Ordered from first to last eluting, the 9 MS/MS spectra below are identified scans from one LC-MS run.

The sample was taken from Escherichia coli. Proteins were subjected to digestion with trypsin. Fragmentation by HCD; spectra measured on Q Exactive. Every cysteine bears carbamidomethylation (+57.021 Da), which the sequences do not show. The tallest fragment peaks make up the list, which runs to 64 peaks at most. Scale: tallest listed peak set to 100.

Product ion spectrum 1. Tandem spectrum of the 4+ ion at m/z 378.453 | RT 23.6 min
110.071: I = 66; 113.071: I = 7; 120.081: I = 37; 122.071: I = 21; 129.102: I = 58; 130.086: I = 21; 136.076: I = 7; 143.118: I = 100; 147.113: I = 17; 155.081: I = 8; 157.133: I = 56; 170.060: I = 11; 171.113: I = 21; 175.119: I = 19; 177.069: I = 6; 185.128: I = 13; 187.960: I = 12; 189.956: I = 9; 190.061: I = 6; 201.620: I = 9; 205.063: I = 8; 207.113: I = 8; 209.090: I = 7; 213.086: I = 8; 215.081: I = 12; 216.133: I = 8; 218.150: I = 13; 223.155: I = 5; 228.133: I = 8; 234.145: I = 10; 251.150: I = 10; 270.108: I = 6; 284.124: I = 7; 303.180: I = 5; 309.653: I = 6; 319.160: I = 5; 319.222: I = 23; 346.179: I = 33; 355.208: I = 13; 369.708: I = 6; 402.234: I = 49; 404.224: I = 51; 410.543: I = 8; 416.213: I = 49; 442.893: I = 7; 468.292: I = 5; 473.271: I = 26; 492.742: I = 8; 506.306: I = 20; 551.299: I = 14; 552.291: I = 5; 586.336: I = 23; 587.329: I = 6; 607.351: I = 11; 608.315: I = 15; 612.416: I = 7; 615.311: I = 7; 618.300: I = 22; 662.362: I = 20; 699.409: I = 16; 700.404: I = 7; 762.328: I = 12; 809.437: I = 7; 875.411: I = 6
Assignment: ALPPGEHGFHIHAK
Estimated confidence: almost certain
Next best: none close
Mods: none | Measured neutral mass: 1509.783 Da
Labelled peaks: 110.07 H immonium, 129.10 y1-H2O, 157.13 a2, 120.08 F immonium, 130.09 y1-NH3, 147.11 y1, 218.15 y2, 355.21 y3, 185.13 b2, 410.54 y11+++, 615.31 y11++, 442.89 y12+++, 284.12 internal PGE, 809.44 y7, 468.29 y4, 303.18 y5++

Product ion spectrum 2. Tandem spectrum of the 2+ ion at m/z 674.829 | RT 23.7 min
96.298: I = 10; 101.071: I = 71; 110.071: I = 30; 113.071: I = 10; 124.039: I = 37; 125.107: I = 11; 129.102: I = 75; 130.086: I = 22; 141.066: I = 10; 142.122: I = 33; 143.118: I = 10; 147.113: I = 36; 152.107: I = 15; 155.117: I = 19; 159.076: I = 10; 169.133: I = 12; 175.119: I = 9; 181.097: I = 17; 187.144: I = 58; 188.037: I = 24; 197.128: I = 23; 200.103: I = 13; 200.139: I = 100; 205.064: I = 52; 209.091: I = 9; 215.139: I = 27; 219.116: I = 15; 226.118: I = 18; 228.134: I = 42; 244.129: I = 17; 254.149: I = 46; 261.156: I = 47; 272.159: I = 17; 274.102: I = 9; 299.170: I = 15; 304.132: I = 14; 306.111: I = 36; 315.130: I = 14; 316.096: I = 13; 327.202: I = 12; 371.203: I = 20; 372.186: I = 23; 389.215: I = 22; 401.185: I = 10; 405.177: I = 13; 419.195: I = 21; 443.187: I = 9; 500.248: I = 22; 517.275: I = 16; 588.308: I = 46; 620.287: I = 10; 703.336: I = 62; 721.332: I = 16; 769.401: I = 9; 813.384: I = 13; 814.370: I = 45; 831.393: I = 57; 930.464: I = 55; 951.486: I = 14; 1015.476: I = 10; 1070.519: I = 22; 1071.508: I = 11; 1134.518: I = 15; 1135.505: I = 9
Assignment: LTGM(ox)VQDAQQNK
Estimated confidence: almost certain
Next best: none close
Mods: oxidation on M4 | Measured neutral mass: 1347.643 Da
Labelled peaks: 200.14 internal VQ-CO, 129.10 y1-H2O, 101.07 Q immonium, 703.34 y6, 187.14 a2, 831.39 y7, 930.46 y8, 205.06 internal GM(ox), 261.16 y2, 254.15 b3-H2O, 588.31 y5, 814.37 b8-H2O, 228.13 internal VQ, 147.11 y1, 306.11 internal TGM(ox), 215.14 b2, 197.13 b2-H2O, 372.19 y3-NH3, 130.09 y1-NH3, 500.25 b5-H2O, 389.22 y3, 1070.52 y10-CH4SO, 419.20 b4, 371.20 y3-H2O, 272.16 b3, 244.13 y2-NH3, 517.28 y4, 1134.52 y10, 304.13 internal GM(ox)V, 315.13 internal QDA, 405.18 internal TGM(ox)V, 200.10 internal AQ, 813.38 y7-H2O, 401.19 b4-H2O, 141.07 internal TG-H2O, 159.08 internal TG, 443.19 internal QDAQ

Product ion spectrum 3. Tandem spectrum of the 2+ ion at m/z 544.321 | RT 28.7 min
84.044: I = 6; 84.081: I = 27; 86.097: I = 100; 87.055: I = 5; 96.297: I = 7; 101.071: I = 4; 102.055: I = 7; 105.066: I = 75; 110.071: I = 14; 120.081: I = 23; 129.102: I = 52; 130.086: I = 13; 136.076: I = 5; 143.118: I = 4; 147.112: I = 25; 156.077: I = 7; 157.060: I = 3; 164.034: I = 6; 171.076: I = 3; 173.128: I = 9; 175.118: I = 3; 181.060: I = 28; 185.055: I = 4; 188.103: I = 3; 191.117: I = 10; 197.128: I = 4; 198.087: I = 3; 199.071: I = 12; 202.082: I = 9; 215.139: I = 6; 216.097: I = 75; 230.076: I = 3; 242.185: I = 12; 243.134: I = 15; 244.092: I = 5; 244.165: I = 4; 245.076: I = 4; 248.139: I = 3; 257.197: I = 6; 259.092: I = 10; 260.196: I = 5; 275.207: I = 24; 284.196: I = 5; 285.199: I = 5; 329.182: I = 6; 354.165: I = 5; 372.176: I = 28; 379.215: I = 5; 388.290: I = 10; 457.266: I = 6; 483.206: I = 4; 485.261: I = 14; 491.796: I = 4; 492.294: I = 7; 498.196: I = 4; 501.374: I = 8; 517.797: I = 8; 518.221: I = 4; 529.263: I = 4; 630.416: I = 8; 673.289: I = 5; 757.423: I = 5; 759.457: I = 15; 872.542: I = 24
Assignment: SQLEEIIKK
Estimated confidence: almost certain
Next best: none close
Mods: none | Measured neutral mass: 1086.627 Da
Labelled peaks: 86.10 L/I immonium, 216.10 b2, 129.10 y1-H2O, 372.18 internal LEE, 84.08 K-NH3 immonium, 147.11 y1, 872.54 y7, 275.21 y2, 759.46 y6, 243.13 internal LE, 485.26 internal LEEI, 130.09 y1-NH3, 242.19 internal IK, 199.07 b2-NH3, 259.09 internal EE, 388.29 y3, 501.37 y4, 630.42 y5, 102.06 E immonium, 492.29 y8-NH3++, 257.20 y2-H2O, 329.18 b3, 215.14 internal LE-CO, 84.04 E-H2O immonium, 354.17 internal LEE-H2O, 491.80 y8-H2O++, 101.07 Q immonium, 198.09 b2-H2O, 188.10 a2

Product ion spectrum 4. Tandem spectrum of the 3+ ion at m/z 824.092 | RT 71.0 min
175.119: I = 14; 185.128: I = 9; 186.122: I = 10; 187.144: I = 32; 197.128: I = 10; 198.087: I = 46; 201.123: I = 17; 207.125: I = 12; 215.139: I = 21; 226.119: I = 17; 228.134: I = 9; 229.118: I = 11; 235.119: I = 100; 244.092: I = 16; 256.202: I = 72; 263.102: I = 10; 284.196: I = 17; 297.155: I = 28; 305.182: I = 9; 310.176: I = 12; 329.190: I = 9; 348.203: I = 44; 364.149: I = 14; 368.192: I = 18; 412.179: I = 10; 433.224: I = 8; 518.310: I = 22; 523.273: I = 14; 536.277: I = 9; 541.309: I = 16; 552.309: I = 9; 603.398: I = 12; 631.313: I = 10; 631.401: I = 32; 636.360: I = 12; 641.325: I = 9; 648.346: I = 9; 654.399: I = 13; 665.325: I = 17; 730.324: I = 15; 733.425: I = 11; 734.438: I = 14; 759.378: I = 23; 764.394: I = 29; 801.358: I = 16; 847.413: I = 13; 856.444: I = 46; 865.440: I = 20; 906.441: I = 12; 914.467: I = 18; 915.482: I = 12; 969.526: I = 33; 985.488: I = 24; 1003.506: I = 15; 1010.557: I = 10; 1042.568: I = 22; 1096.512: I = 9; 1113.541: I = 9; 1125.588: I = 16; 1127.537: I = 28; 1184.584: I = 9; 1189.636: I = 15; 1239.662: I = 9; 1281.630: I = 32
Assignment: VGFDKVEIDPMGNVLGYIGHGPR
Estimated confidence: highly likely
Next best: none close
Mods: none | Measured neutral mass: 2469.254 Da
Labelled peaks: 856.44 y8, 969.53 y9, 985.49 b9-H2O, 1003.51 b9, 175.12 y1, 523.27 y5, 636.36 y6, 1239.66 y12, 329.19 y3

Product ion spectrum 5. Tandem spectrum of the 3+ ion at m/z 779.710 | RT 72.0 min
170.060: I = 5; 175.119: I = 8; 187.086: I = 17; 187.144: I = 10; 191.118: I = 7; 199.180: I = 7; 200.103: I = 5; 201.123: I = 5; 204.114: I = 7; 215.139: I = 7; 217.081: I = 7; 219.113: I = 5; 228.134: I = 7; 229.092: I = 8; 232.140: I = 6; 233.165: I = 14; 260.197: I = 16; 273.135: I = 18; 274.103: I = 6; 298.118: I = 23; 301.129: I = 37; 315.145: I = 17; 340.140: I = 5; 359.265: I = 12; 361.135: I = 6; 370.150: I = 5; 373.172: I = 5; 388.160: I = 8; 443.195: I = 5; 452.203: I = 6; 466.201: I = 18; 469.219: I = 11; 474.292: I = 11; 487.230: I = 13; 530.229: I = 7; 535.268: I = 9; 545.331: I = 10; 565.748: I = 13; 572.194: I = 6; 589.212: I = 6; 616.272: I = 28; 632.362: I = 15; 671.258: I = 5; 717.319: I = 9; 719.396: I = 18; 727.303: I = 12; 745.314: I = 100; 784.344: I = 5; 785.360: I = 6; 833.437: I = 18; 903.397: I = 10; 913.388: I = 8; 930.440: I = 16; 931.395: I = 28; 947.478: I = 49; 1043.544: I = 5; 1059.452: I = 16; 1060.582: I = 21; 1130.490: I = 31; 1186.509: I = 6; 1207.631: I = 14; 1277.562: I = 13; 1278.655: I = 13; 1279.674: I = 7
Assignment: HYSVEEWQAFINNSSADVLK
Estimated confidence: almost certain
Next best: none close
Mods: none | Measured neutral mass: 2336.108 Da
Labelled peaks: 745.31 b6, 947.48 y9, 301.13 b2, 1130.49 b9, 616.27 b5, 931.40 b7, 833.44 y8, 466.20 b7++, 719.40 y7, 273.14 a2, 315.15 internal WQ, 1059.45 b8, 260.20 y2, 632.36 y6, 1207.63 y11, 487.23 b4, 1277.56 b10, 565.75 b9++, 359.27 y3, 727.30 b6-H2O, 474.29 y4, 469.22 b4-H2O, 903.40 a7, 545.33 y5, 717.32 a6, 229.09 internal NN, 388.16 b3, 913.39 b7-H2O, 530.23 b8++, 191.12 internal AF-CO, 228.13 internal IN, 274.10 internal SAD, 361.14 internal SSAD, 373.17 internal SADV, 1043.54 y10-NH3, 200.10 internal QA, 219.11 internal AF, 370.15 b3-H2O

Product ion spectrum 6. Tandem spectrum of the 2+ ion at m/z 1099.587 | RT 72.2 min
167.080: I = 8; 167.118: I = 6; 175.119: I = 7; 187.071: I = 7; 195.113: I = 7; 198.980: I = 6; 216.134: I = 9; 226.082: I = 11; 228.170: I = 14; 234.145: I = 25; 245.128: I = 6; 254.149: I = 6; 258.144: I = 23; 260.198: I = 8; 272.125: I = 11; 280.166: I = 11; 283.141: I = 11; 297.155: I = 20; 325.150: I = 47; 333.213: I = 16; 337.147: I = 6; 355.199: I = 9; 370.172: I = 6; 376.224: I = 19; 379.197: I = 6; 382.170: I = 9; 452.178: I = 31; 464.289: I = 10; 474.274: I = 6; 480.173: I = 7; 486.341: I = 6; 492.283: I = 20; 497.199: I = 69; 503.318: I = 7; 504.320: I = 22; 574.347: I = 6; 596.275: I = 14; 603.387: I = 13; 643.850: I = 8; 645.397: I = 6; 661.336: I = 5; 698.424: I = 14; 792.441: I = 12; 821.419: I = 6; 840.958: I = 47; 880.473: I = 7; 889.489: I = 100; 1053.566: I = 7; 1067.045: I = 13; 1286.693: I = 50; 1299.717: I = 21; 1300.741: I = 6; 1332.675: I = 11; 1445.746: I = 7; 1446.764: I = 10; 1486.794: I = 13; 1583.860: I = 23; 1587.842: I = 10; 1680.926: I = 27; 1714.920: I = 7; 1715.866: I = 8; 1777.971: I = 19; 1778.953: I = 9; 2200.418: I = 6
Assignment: SGLYPPPSLPSGLGTEAAGIVSK
Estimated confidence: almost certain
Next best: none close
Mods: none | Measured neutral mass: 2197.159 Da
Labelled peaks: 889.49 y19++, 1286.69 y14, 840.96 y18++, 1680.93 y18, 234.15 y2, 1583.86 y17, 258.14 b3, 492.28 internal PPPSL, 1777.97 y19, 333.21 y3, 1486.79 y16, 792.44 y17++, 272.13 internal EAA, 216.13 y2-H2O, 355.20 internal LPSG, 643.85 y14++, 880.47 y19-H2O++, 195.11 internal PP, 503.32 y5, 574.35 y6, 645.40 y7, 167.12 internal PP-CO, 379.20 internal PPPS

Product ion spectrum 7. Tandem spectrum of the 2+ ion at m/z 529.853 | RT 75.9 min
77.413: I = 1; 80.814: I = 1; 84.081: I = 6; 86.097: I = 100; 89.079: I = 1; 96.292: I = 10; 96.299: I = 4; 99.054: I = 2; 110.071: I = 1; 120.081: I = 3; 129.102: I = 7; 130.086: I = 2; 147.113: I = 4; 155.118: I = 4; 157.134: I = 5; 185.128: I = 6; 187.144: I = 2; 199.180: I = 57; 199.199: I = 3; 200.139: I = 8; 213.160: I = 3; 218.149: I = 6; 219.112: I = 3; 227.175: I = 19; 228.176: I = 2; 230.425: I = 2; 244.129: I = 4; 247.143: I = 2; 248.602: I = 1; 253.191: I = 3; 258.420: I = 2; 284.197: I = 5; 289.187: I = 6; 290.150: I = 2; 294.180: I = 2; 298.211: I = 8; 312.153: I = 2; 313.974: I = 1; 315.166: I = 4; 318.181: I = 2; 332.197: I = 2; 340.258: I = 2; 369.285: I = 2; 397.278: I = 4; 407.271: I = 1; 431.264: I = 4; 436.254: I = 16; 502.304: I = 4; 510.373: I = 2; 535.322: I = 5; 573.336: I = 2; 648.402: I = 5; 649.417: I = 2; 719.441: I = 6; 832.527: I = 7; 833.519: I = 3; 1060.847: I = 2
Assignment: LILALVFAAK
Estimated confidence: almost certain
Next best: none close
Mods: none | Measured neutral mass: 1057.691 Da
Labelled peaks: 86.10 L/I immonium, 199.18 a2, 227.18 b2, 436.25 y4, 298.21 internal ILA, 200.14 y2-H2O, 832.53 y8, 129.10 y1-H2O, 185.13 internal LA, 84.08 K-NH3 immonium, 719.44 y7, 289.19 y3, 218.15 y2, 157.13 internal LA-CO, 648.40 y6, 284.20 internal ALV, 535.32 y5, 147.11 y1, 431.26 internal ALVF, 397.28 internal LALV, 219.11 internal FA, 120.08 F immonium, 213.16 internal LV, 130.09 y1-NH3, 247.14 internal VF, 290.15 internal FAA, 340.26 b3, 318.18 internal VFA

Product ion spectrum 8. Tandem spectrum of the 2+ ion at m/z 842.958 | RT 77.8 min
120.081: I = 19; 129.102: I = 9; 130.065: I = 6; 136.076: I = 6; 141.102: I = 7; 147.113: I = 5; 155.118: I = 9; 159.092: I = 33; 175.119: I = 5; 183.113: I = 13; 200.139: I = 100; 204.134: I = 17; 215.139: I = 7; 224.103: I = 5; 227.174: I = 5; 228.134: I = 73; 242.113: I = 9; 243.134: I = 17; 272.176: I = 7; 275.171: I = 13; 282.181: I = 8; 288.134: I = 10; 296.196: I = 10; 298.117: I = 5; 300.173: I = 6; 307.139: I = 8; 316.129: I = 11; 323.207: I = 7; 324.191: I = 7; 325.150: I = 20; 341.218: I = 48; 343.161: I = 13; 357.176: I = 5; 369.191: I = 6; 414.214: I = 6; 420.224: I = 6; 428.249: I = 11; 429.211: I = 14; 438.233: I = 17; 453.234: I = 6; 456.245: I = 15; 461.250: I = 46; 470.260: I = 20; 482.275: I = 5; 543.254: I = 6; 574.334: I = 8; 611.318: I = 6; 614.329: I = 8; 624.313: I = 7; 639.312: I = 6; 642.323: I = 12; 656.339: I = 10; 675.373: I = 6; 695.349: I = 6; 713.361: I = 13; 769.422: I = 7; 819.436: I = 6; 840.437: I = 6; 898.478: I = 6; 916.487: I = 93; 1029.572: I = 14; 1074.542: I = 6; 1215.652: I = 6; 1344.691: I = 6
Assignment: NLIEWLPGSTIWAGK
Estimated confidence: almost certain
Next best: none close
Mods: none | Measured neutral mass: 1683.901 Da
Labelled peaks: 200.14 a2, 916.49 y9, 228.13 b2, 341.22 b3, 461.25 y4, 159.09 W immonium, 470.26 b4, 243.13 internal IE, 204.13 y2, 456.25 internal PGSTI, 1029.57 y10, 429.21 internal IEW, 275.17 y3, 343.16 internal PGST, 642.32 internal PGSTIW, 316.13 internal EW, 656.34 b5, 288.13 internal EW-CO, 242.11 internal PGS, 129.10 y1-H2O, 574.33 y5, 323.21 b3-H2O, 324.19 b3-NH3, 272.18 internal WL-CO, 215.14 internal TI, 769.42 b6, 1344.69 y12, 819.44 y8, 300.17 internal WL, 1215.65 y11, 453.23 b4-NH3, 898.48 y9-H2O, 639.31 b5-NH3, 298.12 internal EW-H2O, 227.17 internal LI, 224.10 internal PGS-H2O, 147.11 y1

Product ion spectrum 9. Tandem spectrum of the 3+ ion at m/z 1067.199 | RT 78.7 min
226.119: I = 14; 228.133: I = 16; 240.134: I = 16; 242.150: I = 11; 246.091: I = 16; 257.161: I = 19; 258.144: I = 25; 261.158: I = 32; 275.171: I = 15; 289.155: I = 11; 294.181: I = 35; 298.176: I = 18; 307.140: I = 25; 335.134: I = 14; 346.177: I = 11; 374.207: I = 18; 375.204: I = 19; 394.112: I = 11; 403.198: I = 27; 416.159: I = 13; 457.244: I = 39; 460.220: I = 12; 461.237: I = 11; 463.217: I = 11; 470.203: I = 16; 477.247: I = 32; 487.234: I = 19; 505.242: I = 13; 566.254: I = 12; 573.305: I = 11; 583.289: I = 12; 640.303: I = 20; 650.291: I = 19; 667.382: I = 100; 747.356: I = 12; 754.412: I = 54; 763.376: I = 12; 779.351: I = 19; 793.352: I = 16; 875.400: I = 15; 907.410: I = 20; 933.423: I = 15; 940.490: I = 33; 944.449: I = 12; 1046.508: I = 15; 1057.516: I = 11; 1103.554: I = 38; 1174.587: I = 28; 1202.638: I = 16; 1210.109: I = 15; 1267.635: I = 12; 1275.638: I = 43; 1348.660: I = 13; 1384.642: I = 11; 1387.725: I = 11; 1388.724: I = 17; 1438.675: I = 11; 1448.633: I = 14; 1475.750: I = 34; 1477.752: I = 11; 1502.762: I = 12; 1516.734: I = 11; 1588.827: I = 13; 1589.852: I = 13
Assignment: GLGGGYYLWNDATDKLSITAYWSPLYFK
Estimated confidence: almost certain
Next best: none close
Mods: none | Measured neutral mass: 3198.575 Da
Labelled peaks: 667.38 y5, 754.41 y6, 1275.64 y10, 457.24 y3, 1103.55 y8, 294.18 y2, 1475.75 y12, 940.49 y7, 477.25 a6, 1174.59 y9, 650.29 b7-H2O, 487.23 b6-H2O, 374.21 internal PLY, 298.18 internal SPL, 1388.72 y11, 228.13 b3, 1210.11 y20++, 335.13 internal GGGY, 505.24 b6, 1588.83 y13, 763.38 b8-H2O, 461.24 internal SPLY